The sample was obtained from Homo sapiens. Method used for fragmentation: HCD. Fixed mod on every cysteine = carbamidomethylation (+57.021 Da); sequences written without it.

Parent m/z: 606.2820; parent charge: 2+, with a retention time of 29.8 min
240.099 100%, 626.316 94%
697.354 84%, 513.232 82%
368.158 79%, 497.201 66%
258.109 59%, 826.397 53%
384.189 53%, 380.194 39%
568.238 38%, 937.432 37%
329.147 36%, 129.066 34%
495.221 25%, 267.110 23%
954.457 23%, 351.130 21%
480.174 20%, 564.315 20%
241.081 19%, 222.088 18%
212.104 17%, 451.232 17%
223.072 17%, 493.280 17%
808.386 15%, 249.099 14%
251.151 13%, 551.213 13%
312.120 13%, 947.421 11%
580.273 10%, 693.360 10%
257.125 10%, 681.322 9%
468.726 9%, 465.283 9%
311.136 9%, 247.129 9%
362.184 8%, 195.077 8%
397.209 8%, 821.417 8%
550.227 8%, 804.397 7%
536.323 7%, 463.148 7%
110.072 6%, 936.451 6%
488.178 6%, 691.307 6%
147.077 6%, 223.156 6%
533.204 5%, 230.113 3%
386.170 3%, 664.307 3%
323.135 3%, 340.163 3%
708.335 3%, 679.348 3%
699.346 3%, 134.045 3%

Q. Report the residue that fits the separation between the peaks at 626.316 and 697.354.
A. Difference 71.038, in line with alanine (A) (residue mass 71.037).

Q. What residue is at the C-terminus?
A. D (aspartate).

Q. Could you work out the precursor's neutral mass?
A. From (m/z − 1.00728) × 2 we get 1210.549 Da.

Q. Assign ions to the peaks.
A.
134.045,y1+
247.129,y2+
384.189,y3+
513.232,y4+
626.316,y5+
697.354,y6+
826.397,y7+
954.457,y8+
258.109,b2+
386.170,b3+
495.221,y4-H2O+
679.348,y6-H2O+
808.386,y7-H2O+
936.451,y8-H2O+
937.432,y8-NH3+
468.726,y8-H2O++
240.099,b2-H2O+
241.081,b2-NH3+
368.158,b3-H2O+
497.201,b4-H2O+
568.238,b5-H2O+
681.322,b6-H2O+
947.421,b8-H2O+
230.113,a2+
223.156,int HI-CO
249.099,int EH-H2O
251.151,int HI
257.125,int QQ
267.110,int EH
311.136,int QEA-H2O
329.147,int QEA
362.184,int IEH-H2O
380.194,int IEH
451.232,int AIEH
493.280,int IEHI
110.072,imm H

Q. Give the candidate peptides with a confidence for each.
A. EQQEAIEHID
Match confidence: 99%

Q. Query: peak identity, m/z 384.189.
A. The ion y3+ accounts for m/z 384.189: the last 3 residues (HID), charge 1+.

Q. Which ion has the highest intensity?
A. Ion b2-H2O+ is the peak at m/z 240.099: the first 2 residues (EQ), charge 1+ after loss of water.

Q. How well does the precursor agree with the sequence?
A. Expected m/z 606.2806; deviation +2.4 ppm.

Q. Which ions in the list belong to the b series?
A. b2 and b3.